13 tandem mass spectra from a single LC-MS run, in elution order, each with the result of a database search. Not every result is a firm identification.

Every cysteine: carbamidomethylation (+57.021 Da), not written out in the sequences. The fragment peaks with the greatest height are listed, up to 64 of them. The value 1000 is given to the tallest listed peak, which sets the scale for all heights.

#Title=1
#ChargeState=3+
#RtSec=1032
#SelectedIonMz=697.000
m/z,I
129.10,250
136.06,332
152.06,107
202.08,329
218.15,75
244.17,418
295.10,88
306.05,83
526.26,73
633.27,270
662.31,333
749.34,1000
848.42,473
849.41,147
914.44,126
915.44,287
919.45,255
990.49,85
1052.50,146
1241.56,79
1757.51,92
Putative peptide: SNANTDKPAAEAAVSSNQDAK [good, 90%]
Annotated peaks: y1-H2O+ = 129.10; b2+ = 202.08; y2+ = 218.15; y6+ = 662.31; y7+ = 749.34; y8+ = 848.42; y9+ = 919.45; y10+ = 990.49; b13+ = 1241.56

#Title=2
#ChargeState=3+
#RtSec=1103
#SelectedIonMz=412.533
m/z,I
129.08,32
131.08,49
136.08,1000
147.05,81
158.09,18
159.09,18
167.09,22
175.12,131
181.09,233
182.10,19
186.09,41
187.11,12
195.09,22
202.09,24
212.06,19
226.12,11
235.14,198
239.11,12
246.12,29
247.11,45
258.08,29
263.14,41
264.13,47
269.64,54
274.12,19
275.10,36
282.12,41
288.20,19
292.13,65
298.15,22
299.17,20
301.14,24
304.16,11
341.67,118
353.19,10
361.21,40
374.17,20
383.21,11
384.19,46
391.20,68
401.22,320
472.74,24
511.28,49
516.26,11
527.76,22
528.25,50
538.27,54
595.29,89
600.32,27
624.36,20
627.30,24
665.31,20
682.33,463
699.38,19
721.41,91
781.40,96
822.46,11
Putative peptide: YQYVSGHPER [firm, 99%]
Annotated peaks: Imm-Y = 136.08; y1-NH3+ = 158.09; internal GH-CO = 167.09; y1+ = 175.12; internal VS = 187.11; internal GH = 195.09; internal YV-CO = 235.14; internal YV = 263.14; y4++ = 269.64; b2-H2O+ = 274.12; b2-NH3+ = 275.10; internal SGH = 282.12; b2+ = 292.13; y5++ = 298.15; y2+ = 304.16; y6++ = 341.67; y3-H2O+ = 383.21; y3-NH3+ = 384.19; y7++ = 391.20; y3+ = 401.22; y8++ = 472.74; y9-H2O++ = 527.76; y9-NH3++ = 528.25; y4+ = 538.27; y5+ = 595.29; y6+ = 682.33; y7+ = 781.40

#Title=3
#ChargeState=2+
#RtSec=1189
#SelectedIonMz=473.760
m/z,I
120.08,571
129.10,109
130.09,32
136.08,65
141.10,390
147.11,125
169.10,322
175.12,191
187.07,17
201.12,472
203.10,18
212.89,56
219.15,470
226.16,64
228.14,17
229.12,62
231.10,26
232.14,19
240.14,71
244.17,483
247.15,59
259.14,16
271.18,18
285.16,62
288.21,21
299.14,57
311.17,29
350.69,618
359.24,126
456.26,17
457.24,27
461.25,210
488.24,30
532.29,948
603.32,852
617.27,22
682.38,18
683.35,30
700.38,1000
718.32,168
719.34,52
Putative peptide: FVPAAGQTR [firm, 99%]
Annotated peaks: Imm-F = 120.08; internal PA-CO = 141.10; internal PA = 169.10; y1+ = 175.12; a2+ = 219.15; internal PAA = 240.14; b2+ = 247.15; y2-NH3+ = 259.14; y7++ = 350.69; y4+ = 461.25; y5+ = 532.29; y6+ = 603.32; y7-NH3+ = 683.35; y7+ = 700.38

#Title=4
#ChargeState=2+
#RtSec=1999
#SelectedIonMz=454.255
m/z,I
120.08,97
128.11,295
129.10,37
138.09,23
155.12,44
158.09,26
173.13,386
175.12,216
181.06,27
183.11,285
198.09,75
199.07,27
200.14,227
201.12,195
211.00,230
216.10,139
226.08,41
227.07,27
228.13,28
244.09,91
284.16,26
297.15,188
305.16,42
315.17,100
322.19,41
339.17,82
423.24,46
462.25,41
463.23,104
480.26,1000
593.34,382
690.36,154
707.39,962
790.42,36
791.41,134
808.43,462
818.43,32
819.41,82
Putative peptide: VTNIGTFR [firm, 99%]
Annotated peaks: Imm-F = 120.08; y1-NH3+ = 158.09; a2+ = 173.13; y1+ = 175.12; b2-H2O+ = 183.11; internal TN-H2O = 198.09; internal NI-CO = 200.14; b2+ = 201.12; internal TN = 216.10; internal NI = 228.13; y2-NH3+ = 305.16; b3+ = 315.17; y2+ = 322.19; y3+ = 423.24; y4-H2O+ = 462.25; y4-NH3+ = 463.23; y4+ = 480.26; y5+ = 593.34; y6-NH3+ = 690.36; y6+ = 707.39; y7-H2O+ = 790.42; y7-NH3+ = 791.41; y7+ = 808.43

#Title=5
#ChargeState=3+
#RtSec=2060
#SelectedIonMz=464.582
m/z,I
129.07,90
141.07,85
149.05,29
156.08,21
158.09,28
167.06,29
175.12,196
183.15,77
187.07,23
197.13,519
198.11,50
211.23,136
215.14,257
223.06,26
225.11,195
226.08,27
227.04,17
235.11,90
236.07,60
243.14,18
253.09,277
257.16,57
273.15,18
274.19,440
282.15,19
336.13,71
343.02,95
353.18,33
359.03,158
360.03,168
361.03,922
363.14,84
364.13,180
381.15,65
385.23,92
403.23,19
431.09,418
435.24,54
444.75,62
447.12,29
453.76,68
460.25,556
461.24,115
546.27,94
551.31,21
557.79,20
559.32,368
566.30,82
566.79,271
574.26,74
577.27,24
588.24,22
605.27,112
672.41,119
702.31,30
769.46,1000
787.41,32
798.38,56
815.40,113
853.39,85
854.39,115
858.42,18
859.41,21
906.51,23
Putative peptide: ELQDHPLVGEVR [firm, 99%]
Annotated peaks: y1-NH3+ = 158.09; y1+ = 175.12; internal GE = 187.07; a2+ = 215.14; b2+ = 243.14; internal DH = 253.09; y2-NH3+ = 257.16; y2+ = 274.19; b3-H2O+ = 353.18; internal QDH = 381.15; y7++ = 385.23; y3+ = 403.23; y8-H2O++ = 444.75; y8++ = 453.76; y4+ = 460.25; y5+ = 559.32; y10-H2O++ = 566.30; y10-NH3++ = 566.79; b5-H2O+ = 605.27; y6+ = 672.41; b6-H2O+ = 702.31; y7+ = 769.46; b7-H2O+ = 815.40; y8+ = 906.51

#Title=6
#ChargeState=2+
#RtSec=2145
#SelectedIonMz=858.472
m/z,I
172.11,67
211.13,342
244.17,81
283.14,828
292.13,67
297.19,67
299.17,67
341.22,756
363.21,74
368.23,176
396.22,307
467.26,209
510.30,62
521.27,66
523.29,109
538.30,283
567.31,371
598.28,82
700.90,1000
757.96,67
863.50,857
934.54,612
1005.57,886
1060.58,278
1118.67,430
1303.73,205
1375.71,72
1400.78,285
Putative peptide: SDIPGQIAAPAKPEPPK [firm, 99%]
Annotated peaks: y2+ = 244.17; internal PGQ = 283.14; internal PAK = 297.19; internal GQI = 299.17; y3+ = 341.22; internal IPGQ = 396.22; internal PGQIA = 467.26; internal PAKPE = 523.29; internal PGQIAA = 538.30; y5+ = 567.31; b6+ = 598.28; y14++ = 700.90; y8+ = 863.50; y9+ = 934.54; y10+ = 1005.57; y11+ = 1118.67; y13+ = 1303.73; b14+ = 1375.71; y14+ = 1400.78

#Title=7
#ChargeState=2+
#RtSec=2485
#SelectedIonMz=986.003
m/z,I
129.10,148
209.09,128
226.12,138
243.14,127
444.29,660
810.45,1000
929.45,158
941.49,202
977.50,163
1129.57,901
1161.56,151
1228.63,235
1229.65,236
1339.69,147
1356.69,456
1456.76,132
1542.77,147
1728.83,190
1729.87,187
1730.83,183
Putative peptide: NKGESVQVSTMPGPDGIVR [firm, 99%]
Annotated peaks: b2-NH3+ = 226.12; b2+ = 243.14; y4+ = 444.29; y8+ = 810.45; b9+ = 929.45; y9+ = 941.49; prec-NH3++ = 977.50; y11+ = 1129.57; b11+ = 1161.56; y12+ = 1228.63; y13+ = 1356.69; y15+ = 1542.77; y17+ = 1728.83

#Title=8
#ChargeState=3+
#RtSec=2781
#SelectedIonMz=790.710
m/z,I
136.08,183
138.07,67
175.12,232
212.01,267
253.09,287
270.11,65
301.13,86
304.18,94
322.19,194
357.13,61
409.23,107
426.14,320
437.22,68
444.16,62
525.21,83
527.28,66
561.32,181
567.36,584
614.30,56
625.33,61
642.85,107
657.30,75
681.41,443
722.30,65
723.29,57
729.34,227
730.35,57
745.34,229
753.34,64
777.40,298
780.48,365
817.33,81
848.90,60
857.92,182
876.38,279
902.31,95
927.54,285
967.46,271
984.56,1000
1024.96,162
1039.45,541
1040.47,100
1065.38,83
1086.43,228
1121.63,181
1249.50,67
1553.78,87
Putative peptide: LAHDGYCPGDYHGFVNPPVVR [firm, 99%]
Annotated peaks: Imm-Y = 136.08; y1+ = 175.12; internal HD = 253.09; internal PGD = 270.11; internal YH = 301.13; b3-H2O+ = 304.18; b3+ = 322.19; b4+ = 437.22; y10++ = 561.32; y5+ = 567.36; y11++ = 642.85; b6+ = 657.30; y6+ = 681.41; b13++ = 722.30; y19+++ = 729.34; y14++ = 777.40; y7+ = 780.48; b7+ = 817.33; y15-NH3++ = 848.90; y8+ = 927.54; y17++ = 967.46; y9+ = 984.56; y18++ = 1024.96; b19-NH3++ = 1040.47; b10+ = 1086.43; y10+ = 1121.63; b11+ = 1249.50; y14+ = 1553.78

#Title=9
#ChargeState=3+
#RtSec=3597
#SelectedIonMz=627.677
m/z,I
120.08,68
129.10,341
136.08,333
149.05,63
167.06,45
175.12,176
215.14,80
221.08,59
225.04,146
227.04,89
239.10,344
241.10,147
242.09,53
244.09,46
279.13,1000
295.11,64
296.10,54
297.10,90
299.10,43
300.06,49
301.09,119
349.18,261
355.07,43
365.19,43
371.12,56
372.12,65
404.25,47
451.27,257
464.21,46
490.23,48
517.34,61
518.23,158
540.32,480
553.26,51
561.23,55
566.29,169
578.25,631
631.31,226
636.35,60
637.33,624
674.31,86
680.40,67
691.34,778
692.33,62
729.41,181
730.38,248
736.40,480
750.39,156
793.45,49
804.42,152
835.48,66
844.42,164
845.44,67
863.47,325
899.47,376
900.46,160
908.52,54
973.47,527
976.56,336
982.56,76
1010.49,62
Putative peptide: LEKPLTTAQYVADYLR [good, 90%]
Annotated peaks: Imm-Y = 136.08; y1+ = 175.12; a2+ = 215.14; y3+ = 451.27; y4+ = 566.29; y5+ = 637.33; y6+ = 736.40; b15-NH3++ = 845.44; y7+ = 899.47; b9+ = 982.56; y8-NH3+ = 1010.49

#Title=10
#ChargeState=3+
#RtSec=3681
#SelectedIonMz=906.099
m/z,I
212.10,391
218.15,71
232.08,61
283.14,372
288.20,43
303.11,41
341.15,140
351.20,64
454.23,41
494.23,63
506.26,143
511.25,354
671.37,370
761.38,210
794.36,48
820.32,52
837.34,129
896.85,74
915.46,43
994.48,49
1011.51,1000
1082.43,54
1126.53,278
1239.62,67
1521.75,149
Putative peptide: ACAFCNISTGIPNALDPNEPENIAK [good, 90%]
Annotated peaks: internal PN = 212.10; y2+ = 218.15; b2+ = 232.08; internal PNA = 283.14; b3+ = 303.11; internal PNE = 341.15; internal PENI = 454.23; y9++ = 506.26; internal PNALD = 511.25; y6+ = 671.37; y14++ = 761.38; b7-NH3+ = 820.32; b7+ = 837.34; y9-NH3+ = 994.48; y9+ = 1011.51; b10+ = 1082.43; y10+ = 1126.53; y11+ = 1239.62; y14+ = 1521.75

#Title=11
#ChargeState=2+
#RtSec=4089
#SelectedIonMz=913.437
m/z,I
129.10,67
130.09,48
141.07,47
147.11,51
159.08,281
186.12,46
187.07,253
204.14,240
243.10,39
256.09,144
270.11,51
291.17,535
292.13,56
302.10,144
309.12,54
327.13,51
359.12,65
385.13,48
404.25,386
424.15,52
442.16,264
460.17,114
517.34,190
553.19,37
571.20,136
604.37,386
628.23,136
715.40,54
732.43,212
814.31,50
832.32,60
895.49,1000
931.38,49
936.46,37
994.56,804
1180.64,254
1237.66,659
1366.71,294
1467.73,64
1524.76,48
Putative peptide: DADGTEGWVYQSLLSGK [firm, 99%]
Annotated peaks: y1-H2O+ = 129.10; y1-NH3+ = 130.09; y1+ = 147.11; a2+ = 159.08; y2-H2O+ = 186.12; b2+ = 187.07; y2+ = 204.14; y3+ = 291.17; internal YQ = 292.13; b3+ = 302.10; b4+ = 359.12; y4+ = 404.25; b5-H2O+ = 442.16; b5+ = 460.17; y5+ = 517.34; b6-H2O+ = 571.20; y6+ = 604.37; b7-H2O+ = 628.23; y7-NH3+ = 715.40; y7+ = 732.43; b8-H2O+ = 814.31; b8+ = 832.32; y8+ = 895.49; b9+ = 931.38; y9+ = 994.56; y10+ = 1180.64; y11+ = 1237.66; y12+ = 1366.71; y14+ = 1524.76

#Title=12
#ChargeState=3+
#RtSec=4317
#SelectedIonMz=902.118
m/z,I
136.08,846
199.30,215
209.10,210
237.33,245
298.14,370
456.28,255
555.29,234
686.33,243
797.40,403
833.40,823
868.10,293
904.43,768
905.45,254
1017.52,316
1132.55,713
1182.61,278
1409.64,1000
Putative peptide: APELGTIDITGNLGGYDLAFMEAAHK [good, 90%]
Annotated peaks: Imm-Y = 136.08; internal AH = 209.10; b3+ = 298.14; y5+ = 555.29; y6+ = 686.33; b8+ = 797.40; y7+ = 833.40; y8+ = 904.43; y9+ = 1017.52; y10+ = 1132.55; b12+ = 1182.61; y13+ = 1409.64

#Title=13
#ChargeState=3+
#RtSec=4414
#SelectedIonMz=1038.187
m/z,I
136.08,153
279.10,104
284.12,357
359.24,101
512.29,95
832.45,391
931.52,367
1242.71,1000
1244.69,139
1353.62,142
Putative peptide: VMAPLPEEEEDLPADYAPTIVAESSVALR [tentative, 60%] / other [tentative, 40%]
Annotated peaks: Imm-Y = 136.08; internal PAD = 284.12; y3+ = 359.24; b5+ = 512.29; y8+ = 832.45; y9+ = 931.52; y12+ = 1242.71; b12+ = 1353.62

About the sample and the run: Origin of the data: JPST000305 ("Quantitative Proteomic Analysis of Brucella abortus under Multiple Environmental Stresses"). Species of origin: Brucella abortus. Experimental condition: strain: 104-M; material: cells. The digest was prepared with trypsin. The instrument in this experiment was Q Exactive.